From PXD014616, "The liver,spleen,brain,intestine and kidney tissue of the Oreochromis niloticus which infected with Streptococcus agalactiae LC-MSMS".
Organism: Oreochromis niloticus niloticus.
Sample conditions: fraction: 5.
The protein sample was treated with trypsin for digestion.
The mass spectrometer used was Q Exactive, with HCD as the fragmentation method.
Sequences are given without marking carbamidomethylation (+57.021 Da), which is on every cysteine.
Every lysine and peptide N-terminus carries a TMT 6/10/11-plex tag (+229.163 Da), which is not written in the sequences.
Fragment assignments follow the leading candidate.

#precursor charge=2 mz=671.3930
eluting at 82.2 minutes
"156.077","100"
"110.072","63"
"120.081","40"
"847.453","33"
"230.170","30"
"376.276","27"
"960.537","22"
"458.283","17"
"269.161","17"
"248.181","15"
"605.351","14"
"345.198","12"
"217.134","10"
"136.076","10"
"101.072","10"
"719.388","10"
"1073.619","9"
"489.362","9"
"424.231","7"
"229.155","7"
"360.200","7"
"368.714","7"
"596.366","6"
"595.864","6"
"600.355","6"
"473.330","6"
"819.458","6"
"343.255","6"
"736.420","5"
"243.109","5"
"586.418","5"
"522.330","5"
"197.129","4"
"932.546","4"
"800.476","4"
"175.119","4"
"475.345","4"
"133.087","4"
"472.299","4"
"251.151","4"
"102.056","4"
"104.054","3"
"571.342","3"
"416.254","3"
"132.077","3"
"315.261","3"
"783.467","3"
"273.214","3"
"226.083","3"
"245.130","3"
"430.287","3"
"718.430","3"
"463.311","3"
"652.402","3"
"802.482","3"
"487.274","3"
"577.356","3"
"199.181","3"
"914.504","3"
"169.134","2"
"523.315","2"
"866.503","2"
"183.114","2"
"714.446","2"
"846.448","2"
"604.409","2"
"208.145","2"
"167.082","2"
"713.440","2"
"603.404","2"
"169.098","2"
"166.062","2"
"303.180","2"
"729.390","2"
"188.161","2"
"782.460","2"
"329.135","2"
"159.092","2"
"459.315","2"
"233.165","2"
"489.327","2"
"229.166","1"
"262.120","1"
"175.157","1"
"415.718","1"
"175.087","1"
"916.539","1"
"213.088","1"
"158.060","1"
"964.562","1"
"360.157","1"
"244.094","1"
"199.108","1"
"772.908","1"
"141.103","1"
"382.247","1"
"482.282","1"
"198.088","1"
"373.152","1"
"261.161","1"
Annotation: 156.077 is y1; 269.161 is y2; 382.247 is y3; 345.198 is b1; 458.283 is b2; 605.351 is b3; 719.388 is b4; 847.453 is b5; 960.537 is b6; 1073.619 is b7; 251.151 is y2-H2O; 430.287 is a2; 577.356 is a3; 819.458 is a5; 932.546 is a6; 233.165 is int. LF-CO; 243.109 is int. NQ; 261.161 is int. LF; 262.120 is int. FN; 101.072 is Imm-Q; 110.072 is Imm-H; 120.081 is Imm-F; 230.170 is whole tag
Top hit: DLFNQLLIH (0.99)
PTMs: only the fixed ones
Monoisotopic mass: 1340.7655 Da
Explained intensity: 59%
Cleavages seen: 8 of 8
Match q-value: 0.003
Observed mass: 1340.771 Da